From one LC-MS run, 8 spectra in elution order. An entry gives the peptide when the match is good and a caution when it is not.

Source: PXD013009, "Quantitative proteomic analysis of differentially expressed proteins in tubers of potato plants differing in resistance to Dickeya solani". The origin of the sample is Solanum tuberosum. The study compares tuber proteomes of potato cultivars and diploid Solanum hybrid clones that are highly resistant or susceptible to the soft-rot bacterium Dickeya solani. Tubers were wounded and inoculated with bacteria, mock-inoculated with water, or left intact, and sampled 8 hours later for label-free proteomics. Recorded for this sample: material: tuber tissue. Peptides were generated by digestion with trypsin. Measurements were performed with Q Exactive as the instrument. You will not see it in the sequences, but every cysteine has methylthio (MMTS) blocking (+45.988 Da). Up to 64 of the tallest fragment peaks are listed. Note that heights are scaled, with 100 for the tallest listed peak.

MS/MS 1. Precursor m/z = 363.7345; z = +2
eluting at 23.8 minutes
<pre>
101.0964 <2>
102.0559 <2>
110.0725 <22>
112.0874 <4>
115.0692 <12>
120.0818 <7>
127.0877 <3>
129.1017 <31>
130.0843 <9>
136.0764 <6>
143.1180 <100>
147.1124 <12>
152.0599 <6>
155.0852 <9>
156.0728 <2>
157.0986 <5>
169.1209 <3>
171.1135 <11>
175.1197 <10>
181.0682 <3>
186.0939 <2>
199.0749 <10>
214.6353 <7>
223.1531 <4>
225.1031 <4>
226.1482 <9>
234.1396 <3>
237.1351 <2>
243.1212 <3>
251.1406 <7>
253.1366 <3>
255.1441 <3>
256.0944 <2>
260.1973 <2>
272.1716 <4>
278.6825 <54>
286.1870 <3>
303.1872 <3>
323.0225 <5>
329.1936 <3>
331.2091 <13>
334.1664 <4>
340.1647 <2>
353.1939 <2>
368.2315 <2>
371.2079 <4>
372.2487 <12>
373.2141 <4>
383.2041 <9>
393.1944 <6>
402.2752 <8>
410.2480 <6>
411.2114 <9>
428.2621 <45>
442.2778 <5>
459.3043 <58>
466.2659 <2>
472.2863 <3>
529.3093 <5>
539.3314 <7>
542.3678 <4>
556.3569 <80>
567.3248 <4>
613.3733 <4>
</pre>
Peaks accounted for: 147.1124: y1+ +K, 459.3043: y4+ +GVR, 556.3569: y5+ +P, 278.6825: y5++, 171.1135: b2+ +GI, 129.1017: y1-H2O+, 130.0843: y1-NH3+, 286.1870: y2-NH3+, 442.2778: y4-NH3+, 539.3314: y5-NH3+, 143.1180: a2+, 157.0986: internal GV, 410.2480: internal PGVR, 112.0874: immonium R-NH3
Sequences that fit:
  GIPGVRK | uncertain, 60%

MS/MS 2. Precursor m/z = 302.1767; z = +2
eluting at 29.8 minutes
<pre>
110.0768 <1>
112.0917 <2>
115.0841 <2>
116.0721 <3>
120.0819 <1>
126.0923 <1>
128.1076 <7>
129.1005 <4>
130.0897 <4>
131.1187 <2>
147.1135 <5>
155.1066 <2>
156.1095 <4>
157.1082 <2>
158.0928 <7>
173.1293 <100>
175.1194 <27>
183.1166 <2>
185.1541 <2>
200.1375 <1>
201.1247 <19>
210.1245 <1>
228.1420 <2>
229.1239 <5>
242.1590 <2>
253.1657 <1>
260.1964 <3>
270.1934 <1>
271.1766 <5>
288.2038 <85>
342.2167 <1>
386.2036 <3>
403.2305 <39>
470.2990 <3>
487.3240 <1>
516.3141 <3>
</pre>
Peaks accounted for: no assignments
Sequences that fit: unknown

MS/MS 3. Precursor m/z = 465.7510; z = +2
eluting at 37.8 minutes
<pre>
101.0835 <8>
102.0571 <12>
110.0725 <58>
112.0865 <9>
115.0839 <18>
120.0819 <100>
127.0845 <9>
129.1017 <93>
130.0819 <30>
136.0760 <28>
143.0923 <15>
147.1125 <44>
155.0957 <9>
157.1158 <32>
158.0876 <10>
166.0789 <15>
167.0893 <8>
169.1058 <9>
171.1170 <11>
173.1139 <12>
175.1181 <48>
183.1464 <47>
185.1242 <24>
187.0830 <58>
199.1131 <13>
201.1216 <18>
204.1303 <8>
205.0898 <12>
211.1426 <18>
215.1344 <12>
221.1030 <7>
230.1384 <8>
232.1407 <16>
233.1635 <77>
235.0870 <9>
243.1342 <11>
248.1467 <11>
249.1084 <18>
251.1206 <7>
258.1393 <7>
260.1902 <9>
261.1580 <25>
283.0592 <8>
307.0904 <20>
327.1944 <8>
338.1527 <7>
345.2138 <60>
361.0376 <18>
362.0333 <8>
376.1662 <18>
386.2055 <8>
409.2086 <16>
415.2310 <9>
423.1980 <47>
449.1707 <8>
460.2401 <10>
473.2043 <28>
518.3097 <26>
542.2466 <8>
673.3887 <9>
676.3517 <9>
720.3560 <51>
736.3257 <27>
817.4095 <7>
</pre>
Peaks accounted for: 147.1125: y1+ +K, 345.2138: y3+ +PT, 460.2401: y4+ +D, 720.3560: y6+ +PY, 817.4095: y7+ +P, 409.2086: y7++, 211.1426: b2+ +LP, 129.1017: y1-H2O+, 183.1464: a2+, 136.0760: immonium Y
Sequences that fit:
  LPPYDPTK | favoured, 80%

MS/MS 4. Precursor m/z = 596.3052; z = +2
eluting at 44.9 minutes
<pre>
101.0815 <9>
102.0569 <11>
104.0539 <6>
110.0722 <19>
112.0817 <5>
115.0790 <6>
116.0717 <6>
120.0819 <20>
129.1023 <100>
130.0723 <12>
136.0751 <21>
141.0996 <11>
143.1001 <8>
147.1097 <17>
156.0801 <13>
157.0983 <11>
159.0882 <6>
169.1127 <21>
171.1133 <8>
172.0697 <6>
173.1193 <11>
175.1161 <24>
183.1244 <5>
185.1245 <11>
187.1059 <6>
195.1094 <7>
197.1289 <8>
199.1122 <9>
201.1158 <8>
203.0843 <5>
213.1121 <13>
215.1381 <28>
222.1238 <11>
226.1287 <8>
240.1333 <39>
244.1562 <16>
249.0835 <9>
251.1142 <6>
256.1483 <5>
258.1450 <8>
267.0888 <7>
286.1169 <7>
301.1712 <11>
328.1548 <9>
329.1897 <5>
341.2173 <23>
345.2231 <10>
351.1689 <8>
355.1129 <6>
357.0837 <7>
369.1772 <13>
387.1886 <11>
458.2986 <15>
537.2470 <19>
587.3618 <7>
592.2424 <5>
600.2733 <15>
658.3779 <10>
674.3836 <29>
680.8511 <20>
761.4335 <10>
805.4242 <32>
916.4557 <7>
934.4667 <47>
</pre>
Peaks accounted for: 175.1161: y1+ +R, 345.2231: y3+ +GL, 587.3618: y5+ +EL, 658.3779: y6+ +A, 805.4242: y7+ +M(+15.99), 934.4667: y8+ +E, 258.1450: b2+ +EK, 387.1886: b3+ +E, 916.4557: y8-H2O+, 240.1333: b2-H2O+, 369.1772: b3-H2O+, 102.0569: a1+, 104.0539: immonium M
Sequences that fit:
  EKEM(+15.99)AELGLR | probable, 90%
Monoisotopic mass: 1190.5965 Da
Taxon: Solanum tuberosum

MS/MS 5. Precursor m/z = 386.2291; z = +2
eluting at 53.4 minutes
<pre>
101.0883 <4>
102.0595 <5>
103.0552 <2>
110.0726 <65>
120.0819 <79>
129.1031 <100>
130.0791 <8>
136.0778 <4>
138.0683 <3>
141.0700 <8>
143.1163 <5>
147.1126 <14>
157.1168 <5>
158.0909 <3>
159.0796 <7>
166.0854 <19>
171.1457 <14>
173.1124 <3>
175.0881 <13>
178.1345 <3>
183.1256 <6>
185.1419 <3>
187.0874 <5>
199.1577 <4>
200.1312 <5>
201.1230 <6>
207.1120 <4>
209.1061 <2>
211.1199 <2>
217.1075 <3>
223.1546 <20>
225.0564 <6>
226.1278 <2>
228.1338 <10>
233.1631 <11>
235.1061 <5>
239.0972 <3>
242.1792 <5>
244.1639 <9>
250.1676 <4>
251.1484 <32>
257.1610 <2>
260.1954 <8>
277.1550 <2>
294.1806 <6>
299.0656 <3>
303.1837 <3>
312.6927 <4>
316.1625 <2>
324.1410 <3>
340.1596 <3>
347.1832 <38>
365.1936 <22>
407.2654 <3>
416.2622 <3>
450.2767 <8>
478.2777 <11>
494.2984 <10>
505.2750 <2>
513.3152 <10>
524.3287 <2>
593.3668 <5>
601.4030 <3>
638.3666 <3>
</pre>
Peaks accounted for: no assignments
Sequences that fit: unknown

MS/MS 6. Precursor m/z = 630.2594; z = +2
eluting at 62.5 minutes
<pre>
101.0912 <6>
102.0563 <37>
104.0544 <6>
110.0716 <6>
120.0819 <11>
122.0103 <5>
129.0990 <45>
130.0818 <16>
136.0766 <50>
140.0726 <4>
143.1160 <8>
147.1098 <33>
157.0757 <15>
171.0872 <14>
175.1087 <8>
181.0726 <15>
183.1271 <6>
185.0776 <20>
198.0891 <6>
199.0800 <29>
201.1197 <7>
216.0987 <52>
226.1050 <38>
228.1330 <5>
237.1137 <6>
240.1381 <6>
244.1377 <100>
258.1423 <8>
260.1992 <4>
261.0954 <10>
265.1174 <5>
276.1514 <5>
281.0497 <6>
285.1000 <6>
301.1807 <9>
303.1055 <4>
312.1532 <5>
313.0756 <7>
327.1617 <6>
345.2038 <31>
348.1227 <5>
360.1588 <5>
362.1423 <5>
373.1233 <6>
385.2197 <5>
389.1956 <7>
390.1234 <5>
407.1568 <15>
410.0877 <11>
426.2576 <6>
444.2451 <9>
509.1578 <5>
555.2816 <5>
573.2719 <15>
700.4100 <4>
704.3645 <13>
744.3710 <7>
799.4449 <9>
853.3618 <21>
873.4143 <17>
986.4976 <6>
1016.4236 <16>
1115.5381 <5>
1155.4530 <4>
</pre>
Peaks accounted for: 704.3645: y6+, 853.3618: y7+ +C, 1016.4236: y8+ +Y, 407.1568: b3+ +NEY, 390.1234: b3-NH3+, 216.0987: a2+, 360.1588: internal MEV, 410.0877: internal CME, 509.1578: internal CMEV, 102.0563: immonium E, 104.0544: immonium M, 136.0766: immonium Y
Sequences that fit:
  NEYCMEVTPK | uncertain, 60%

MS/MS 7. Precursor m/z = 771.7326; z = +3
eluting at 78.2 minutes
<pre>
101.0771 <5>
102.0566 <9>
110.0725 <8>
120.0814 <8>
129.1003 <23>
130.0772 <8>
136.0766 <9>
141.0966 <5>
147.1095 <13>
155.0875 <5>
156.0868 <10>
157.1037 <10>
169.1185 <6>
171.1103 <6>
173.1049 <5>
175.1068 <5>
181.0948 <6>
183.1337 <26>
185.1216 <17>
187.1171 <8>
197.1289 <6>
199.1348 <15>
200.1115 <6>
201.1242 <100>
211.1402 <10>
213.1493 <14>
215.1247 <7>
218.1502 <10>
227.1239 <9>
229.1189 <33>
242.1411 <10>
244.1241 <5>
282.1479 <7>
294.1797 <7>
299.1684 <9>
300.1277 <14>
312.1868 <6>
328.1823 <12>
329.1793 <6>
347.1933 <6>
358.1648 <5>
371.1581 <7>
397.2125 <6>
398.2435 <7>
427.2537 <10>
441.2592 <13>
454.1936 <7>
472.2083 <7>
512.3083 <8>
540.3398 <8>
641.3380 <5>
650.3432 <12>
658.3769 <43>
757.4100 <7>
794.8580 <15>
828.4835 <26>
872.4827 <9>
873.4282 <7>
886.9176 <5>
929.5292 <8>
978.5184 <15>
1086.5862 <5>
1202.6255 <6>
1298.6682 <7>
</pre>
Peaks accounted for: 218.1502: y2+ +AK, 347.1933: y3+ +E, 658.3769: y6+ +PTI, 978.5184: y19++, 229.1189: b2+ +DI, 358.1648: b3+ +E, 329.1793: y3-H2O+, 201.1242: a2+, 102.0566: immonium E
Sequences that fit:
  DIEPIADNGSSKDVTIPTIEAK | probable, 90%
Monoisotopic mass: 2312.1747 Da
Taxon: Solanum tuberosum

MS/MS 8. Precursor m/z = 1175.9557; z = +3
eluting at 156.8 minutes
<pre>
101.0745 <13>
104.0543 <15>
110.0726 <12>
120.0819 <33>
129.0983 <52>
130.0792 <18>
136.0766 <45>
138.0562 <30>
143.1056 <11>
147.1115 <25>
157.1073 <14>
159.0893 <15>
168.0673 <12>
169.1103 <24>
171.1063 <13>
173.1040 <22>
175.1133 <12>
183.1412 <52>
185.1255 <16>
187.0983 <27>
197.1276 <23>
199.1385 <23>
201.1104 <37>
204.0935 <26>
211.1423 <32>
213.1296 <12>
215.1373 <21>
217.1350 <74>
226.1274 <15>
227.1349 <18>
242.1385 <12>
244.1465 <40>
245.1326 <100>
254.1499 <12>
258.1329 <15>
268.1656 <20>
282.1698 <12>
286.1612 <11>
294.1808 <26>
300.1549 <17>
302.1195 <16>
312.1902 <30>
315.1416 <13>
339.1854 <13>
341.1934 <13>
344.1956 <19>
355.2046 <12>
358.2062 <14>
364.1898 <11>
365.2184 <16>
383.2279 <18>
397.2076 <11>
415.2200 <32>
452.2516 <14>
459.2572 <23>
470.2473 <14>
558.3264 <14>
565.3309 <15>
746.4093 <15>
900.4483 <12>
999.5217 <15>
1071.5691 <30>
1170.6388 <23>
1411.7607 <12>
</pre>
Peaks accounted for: 147.1115: y1+ +K, 900.4483: y8+, 999.5217: y9+ +V, 245.1326: b2+ +ML, 344.1956: b3+ +V, 1170.6388: b11-H2O+, 217.1350: a2+, 254.1499: internal VPG, 294.1808: internal PLT-H2O, 312.1902: internal PLT, 364.1898: internal SLY, 383.2279: internal PLTA, 104.0543: immonium M, 120.0819: immonium F, 136.0766: immonium Y
Sequences that fit:
  MLVPLTASLYVPGTLDDADKVLVDVGTGYFVEK | uncertain, 40%